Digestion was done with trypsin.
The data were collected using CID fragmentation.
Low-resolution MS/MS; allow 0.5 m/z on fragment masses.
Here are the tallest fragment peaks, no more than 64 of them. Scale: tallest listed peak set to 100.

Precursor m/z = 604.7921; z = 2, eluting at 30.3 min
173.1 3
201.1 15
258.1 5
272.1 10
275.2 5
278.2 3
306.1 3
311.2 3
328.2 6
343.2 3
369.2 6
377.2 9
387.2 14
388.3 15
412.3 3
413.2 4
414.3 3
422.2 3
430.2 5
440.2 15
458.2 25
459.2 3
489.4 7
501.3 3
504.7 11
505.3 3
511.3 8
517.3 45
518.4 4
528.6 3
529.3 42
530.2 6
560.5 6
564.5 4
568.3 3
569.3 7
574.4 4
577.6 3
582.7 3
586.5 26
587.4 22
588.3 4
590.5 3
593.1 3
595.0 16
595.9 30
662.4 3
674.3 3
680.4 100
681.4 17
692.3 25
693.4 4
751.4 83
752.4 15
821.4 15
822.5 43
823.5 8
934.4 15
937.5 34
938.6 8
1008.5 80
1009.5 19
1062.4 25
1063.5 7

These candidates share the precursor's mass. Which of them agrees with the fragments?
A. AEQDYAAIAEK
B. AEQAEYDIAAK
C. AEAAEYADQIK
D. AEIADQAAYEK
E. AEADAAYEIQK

E, i.e. AEADAAYEIQK. Tally of matched b and y ions: 5 for A, 9 for B, 12 for C, 6 for D and 19 for E.

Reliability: firm
Peak labels:
- y5, 680.4
- y6, 751.4
- y9, 1008.5
- y4, 517.3
- y7, 822.5
- b6, 529.3
- y8, 937.5
- prec-H2O++, 595.9
- b5, 458.2
- b10, 1062.4
- b7, 692.3
- y9 iso1, 1009.5
- y5 iso1, 681.4
- y6 iso1, 752.4
- b5-H2O, 440.2
- b9, 934.4
- y3, 388.3
- b8, 821.4
- b2, 201.1
- b4, 387.2
- y9++, 504.7
- b3, 272.1
- y8 iso1, 938.6
- b6-H2O, 511.3
- y7 iso1, 823.5
- y10++, 569.3
- b10 iso1, 1063.5
- b4-H2O, 369.2
- b6 iso1, 530.2
- y2, 275.2
- y2-NH3, 258.1
- a5, 430.2
- y4 iso1, 518.4
- b7 iso1, 693.4
- a6, 501.3
- b7-H2O, 674.3
- a2, 173.1
- y5-H2O, 662.4
- b5 iso1, 459.2